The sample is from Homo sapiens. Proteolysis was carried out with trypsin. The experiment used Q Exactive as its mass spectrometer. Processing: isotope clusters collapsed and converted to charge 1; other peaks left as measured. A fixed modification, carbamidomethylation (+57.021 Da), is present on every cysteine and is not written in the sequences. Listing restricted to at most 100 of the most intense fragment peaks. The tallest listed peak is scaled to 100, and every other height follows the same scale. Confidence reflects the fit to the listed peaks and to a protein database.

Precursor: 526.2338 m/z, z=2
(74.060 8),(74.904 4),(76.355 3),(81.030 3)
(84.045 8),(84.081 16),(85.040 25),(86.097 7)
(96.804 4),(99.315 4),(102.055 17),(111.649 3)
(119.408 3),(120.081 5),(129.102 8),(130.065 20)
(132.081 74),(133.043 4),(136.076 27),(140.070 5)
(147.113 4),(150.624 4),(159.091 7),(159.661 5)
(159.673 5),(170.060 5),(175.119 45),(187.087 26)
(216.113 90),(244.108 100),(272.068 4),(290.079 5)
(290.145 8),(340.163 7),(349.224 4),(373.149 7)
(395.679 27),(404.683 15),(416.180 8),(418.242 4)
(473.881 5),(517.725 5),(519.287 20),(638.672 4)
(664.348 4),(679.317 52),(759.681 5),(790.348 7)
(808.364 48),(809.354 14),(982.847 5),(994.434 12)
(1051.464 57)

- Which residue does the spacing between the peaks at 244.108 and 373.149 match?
  Gap 129.041: glutamate (E), residue mass 129.043.

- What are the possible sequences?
  GWECTKDR
Confidence in the match: confident, 99%

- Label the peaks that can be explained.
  [(74.060, "imm(T)"), (84.045, "imm(E-H2O)"), (84.081, "imm(K-NH3)"), (102.055, "imm(E)"), (133.043, "imm(C(cam))"), (159.091, "imm(W)"), (175.119, "y1"), (216.113, "a2"), (244.108, "b2"), (272.068, "int(EC-H2O)"), (290.079, "int(EC)"), (290.145, "y2"), (340.163, "y5(2+)"), (373.149, "b3"), (395.679, "y6-H2O(2+)"), (404.683, "y6(2+)"), (418.242, "y3"), (517.725, "precursor-NH3(2+)"), (519.287, "y4"), (679.317, "y5"), (790.348, "y6-H2O"), (808.364, "y6"), (994.434, "y7"), (1051.464, "precursor")]

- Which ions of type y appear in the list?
  y1, y2, y3, y4, y5, y6 and y7.

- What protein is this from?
  Autotaxin (ENPP2, Q13822), residues 100 to 107.

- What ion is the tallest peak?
  m/z 244.108 is identified as b2, representing the first 2 residues (GW), charge 1+.

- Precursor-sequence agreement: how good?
  The calculated m/z equals 526.2349; accordingly, the error equals -2.1 ppm.